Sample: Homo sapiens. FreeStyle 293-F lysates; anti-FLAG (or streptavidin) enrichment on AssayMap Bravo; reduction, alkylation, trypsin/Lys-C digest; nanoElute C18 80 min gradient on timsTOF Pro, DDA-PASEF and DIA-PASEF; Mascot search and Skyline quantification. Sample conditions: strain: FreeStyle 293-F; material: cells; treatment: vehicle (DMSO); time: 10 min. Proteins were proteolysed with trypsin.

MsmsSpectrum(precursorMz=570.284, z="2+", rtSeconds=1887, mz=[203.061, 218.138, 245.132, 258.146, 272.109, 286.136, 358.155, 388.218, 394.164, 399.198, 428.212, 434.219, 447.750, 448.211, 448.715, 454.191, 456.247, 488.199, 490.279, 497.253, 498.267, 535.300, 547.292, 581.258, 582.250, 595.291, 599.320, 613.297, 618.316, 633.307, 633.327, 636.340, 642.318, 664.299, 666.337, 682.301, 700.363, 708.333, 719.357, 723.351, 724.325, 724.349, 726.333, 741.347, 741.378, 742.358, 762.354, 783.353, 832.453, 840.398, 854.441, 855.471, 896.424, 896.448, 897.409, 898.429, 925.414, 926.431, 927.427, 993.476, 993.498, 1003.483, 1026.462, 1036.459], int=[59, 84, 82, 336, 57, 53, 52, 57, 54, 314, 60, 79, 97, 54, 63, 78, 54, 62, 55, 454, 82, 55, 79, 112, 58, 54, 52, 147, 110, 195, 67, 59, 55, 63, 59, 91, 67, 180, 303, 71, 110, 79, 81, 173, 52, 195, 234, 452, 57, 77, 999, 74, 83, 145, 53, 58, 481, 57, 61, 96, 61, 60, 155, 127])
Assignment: [Carbamidomethyl]-DILQDVHDK
Confidence in the match: very weak
Measured neutral mass: 1138.553 Da
Annotation: 258.146 = a2, 286.136 = b2, 399.198 = y3, 456.247 = LQDV internal, 498.267 = y4, 595.291 = y5-H2O, 613.297 = y5, 642.318 = b5, 723.351 = y6-H2O, 724.325 = y6-NH3, 724.349 = b6-NH3, 741.347 = y6, 741.378 = b6, 854.441 = y7, 993.476 = b8